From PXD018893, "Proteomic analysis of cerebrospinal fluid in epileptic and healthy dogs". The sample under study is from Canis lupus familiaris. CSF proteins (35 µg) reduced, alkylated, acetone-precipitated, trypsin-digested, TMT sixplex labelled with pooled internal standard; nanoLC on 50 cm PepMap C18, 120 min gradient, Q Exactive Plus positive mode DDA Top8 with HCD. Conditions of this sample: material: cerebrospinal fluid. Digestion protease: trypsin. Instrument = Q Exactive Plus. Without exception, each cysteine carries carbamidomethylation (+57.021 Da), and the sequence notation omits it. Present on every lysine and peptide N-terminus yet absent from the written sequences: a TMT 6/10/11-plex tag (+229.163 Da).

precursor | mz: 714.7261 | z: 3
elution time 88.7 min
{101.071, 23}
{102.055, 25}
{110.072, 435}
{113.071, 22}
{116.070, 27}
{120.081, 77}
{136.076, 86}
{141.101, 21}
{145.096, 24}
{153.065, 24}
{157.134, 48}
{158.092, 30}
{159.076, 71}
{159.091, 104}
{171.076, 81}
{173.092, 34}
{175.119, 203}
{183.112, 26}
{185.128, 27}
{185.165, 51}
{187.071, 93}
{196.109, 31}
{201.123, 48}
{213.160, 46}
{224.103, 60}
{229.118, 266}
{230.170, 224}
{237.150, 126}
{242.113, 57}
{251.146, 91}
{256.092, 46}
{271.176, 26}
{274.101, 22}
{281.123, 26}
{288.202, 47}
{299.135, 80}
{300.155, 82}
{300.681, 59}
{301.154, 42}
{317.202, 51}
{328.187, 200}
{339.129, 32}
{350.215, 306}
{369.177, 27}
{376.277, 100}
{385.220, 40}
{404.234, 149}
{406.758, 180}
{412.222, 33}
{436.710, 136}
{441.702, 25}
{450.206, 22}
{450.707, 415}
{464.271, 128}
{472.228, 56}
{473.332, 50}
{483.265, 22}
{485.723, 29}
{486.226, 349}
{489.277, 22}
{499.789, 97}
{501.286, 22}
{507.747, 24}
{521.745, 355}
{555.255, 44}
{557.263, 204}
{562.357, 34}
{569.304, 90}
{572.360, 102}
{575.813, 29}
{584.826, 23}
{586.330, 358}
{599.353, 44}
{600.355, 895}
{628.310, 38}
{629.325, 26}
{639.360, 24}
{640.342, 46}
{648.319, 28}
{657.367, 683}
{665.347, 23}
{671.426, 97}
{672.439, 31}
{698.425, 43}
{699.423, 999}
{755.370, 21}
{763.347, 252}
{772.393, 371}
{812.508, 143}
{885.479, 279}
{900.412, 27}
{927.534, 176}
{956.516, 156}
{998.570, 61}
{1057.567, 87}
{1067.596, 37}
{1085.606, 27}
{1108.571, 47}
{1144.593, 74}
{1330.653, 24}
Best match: SSPVVIDASTAIDAPSNLR
ID confidence: high
Lower-ranked matches: -
Modifications: only the fixed ones; Chemical formula: C89[13C]4H157N24[15N]O32; Monoisotopic mass: 2141.1531 Da; Precursor mass error: +1.6 ppm; Share of listed intensity explained: 59%; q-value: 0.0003; Precursor neutral mass: 2141.156 Da; Residues the ladder does not order: S16-N17
Labelled peaks: 175.119 is y1+, 288.202 is y2+, 489.277 is y4+, 586.330 is y5+, 657.367 is y6+, 772.393 is y7+, 885.479 is y8+, 956.516 is y9+, 1057.567 is y10+, 1144.593 is y11+, 1330.653 is y13+, 317.202 is b1+, 404.234 is b2+, 501.286 is b3+, 600.355 is b4+, 699.423 is b5+, 812.508 is b6+, 927.534 is b7+, 998.570 is b8+, 1085.606 is b9+, 158.092 is y1-NH3+, 271.176 is y2-NH3+, 385.220 is y3-NH3+, 569.304 is y5-NH3+, 639.360 is y6-H2O+, 640.342 is y6-NH3+, 755.370 is y7-NH3+, 1067.596 is b9-H2O+, 572.360 is a4+, 671.426 is a5+, 145.096 is int TA-CO, 157.134 is int AI-CO, 159.076 is int AS, 173.092 is int TA, 185.128 is int AI, 185.165 is int VI-CO, 187.071 is int DA, 201.123 is int ID-CO, 213.160 is int VI, 229.118 is int ID, 256.092 is int DAS-H2O, 274.101 is int DAS, 281.123 is int PSN-H2O, 299.135 is int PSN, 300.155 is int IDA, 328.187 is int VID, 230.170 is intact tag